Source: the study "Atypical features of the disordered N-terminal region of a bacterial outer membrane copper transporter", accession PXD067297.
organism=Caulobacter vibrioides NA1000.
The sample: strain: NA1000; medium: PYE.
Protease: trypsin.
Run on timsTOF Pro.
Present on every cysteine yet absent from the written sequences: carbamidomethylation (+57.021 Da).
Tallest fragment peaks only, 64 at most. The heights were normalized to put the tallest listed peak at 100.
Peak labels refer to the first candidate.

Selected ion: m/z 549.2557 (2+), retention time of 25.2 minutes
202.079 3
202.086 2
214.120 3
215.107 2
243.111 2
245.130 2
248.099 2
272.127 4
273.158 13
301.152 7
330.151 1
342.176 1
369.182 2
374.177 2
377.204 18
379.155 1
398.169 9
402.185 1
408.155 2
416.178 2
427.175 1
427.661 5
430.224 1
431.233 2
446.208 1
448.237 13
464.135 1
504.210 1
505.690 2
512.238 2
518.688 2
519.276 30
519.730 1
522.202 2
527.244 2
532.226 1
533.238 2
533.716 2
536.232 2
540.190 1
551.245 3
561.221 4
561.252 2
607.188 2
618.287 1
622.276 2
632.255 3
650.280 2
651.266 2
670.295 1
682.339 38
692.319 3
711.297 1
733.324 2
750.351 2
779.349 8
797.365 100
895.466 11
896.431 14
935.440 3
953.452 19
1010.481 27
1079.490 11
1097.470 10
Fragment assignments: b3 = 202.079 | a4 = 273.158 | b4 = 301.152 | y3 = 377.204 | b5-H2O = 398.169 | b5 = 416.178 | y4-H2O = 430.224 | y4 = 448.237 | y5 = 519.276 | b6-H2O = 561.221 | b7 = 650.280 | y6 = 682.339 | y7-H2O = 779.349 | y7 = 797.365 | y8 = 896.431 | y9-H2O = 935.440 | y9 = 953.452 | y10 = 1010.481
Interpretation: SGGVDYAATEK
Reliability: high, 99%
Chemical formula: C46H72N12O19
Precursor mass error: -6.2 ppm
Matched intensity: 73%
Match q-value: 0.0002
Source protein: TonB-dependent receptor (CCNA_01859, A0A0H3C8C8)
Protein positions: 583-593
Protein's organism: Caulobacter vibrioides
Observed mass: 1096.497 Da
Residues whose order the peaks leave open: T9-K11